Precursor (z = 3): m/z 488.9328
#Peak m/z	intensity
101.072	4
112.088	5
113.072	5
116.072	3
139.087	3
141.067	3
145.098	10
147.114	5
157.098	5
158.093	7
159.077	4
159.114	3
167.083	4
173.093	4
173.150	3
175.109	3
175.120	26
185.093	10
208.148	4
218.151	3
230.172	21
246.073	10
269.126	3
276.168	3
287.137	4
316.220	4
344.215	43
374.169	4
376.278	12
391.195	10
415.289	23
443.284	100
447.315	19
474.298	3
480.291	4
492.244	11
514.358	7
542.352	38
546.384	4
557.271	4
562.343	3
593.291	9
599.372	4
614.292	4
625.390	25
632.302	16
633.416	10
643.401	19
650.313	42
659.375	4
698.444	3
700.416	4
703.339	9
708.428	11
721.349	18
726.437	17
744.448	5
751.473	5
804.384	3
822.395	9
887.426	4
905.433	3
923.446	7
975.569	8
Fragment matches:
mz,ion
175.120,y1 +R
391.195,y3 +SE
492.244,y4 +T
593.291,y5 +T
650.313,y6 +G
721.349,y7 +A
822.395,y8 +T
923.446,y9 +T
344.215,b1 +(tmt)-N
443.284,b2 +V
542.352,b3 +V
643.401,b4 +T
744.448,b5 +T
158.093,y1-NH3
287.137,y2-NH3
374.169,y3-NH3
632.302,y6-H2O
703.339,y7-H2O
804.384,y8-H2O
905.433,y9-H2O
625.390,b4-H2O
726.437,b5-H2O
316.220,a1
415.289,a2
514.358,a3
141.067,int. GT-H2O
145.098,int. TA-CO
159.077,int. GT
173.093,int. TA
112.088,immonium R-NH3
230.172,intact tag
Best hit: (tmt)-NVVTTAGTTSER (secure, 99%)
PTMs: a TMT 6/10/11-plex tag on the N-terminus
Formula: C57[13C]4H106N17[15N]O23
Calculated mass: 1463.7783 Da
Error: -1.2 ppm
Explained intensity: 74%
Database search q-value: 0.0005
Protein: ABC-type transporter, periplasmic component: PAAT family (H16_A0472, Q0KEE9)
Protein positions: 152-163

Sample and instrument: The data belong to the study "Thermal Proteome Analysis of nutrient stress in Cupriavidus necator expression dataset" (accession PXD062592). The sample derives from Cupriavidus necator H16. Recorded for this sample: strain: H16; material: cells. Peptides were produced with trypsin as the protease. Instrument | Q Exactive. The peak lists were processed by MaxQuant, which moves fragments of known charge to their 1+ m/z.